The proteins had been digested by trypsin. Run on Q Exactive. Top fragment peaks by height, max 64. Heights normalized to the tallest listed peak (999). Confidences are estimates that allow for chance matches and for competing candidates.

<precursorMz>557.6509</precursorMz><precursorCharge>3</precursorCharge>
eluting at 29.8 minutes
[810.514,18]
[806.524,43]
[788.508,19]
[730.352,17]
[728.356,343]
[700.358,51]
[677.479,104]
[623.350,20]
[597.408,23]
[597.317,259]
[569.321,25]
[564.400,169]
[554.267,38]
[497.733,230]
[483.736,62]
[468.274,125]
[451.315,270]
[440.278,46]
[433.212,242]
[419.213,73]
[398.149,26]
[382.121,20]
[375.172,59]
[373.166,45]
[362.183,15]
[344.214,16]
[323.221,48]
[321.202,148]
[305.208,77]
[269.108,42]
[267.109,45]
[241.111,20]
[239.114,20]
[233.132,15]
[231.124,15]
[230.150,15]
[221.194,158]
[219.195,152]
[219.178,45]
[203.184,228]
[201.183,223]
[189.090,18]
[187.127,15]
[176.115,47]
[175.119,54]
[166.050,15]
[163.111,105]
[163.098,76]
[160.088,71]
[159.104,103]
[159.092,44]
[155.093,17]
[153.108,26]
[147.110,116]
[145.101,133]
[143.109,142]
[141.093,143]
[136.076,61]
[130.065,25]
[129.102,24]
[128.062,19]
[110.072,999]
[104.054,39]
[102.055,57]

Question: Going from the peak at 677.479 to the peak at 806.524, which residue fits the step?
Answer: gap=129.045; residue=glutamate (E); residue mass=129.043

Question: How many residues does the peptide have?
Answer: Its length is 8 residues.

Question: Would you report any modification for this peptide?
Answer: Yes. On the peptide: an iTRAQ 8-plex tag on the N-terminus and an iTRAQ 8-plex tag on K8.

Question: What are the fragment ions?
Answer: 451.315 [y1 +K[iTRAQ8plex]] | 564.400 [y2 +L] | 677.479 [y3 +L] | 806.524 [y4 +E] | 468.274 [b1 +[iTRAQ8plex]-Y] | 597.317 [b2 +E] | 728.356 [b3 +M] | 433.212 [b4^2 +H] | 497.733 [b5^2 +E] | 554.267 [b6^2 +L] | 788.508 [y4-H2O] | 440.278 [a1] | 569.321 [a2] | 700.358 [a3] | 239.114 [int(HE-CO)] | 267.109 [int(HE)] | 398.149 [int(EMH)] | 102.055 [E immonium] | 104.054 [M immonium] | 110.072 [H immonium] | 136.076 [Y immonium]

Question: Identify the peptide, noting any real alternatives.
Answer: [iTRAQ8plex]-YEMHELLK[iTRAQ8plex] (high)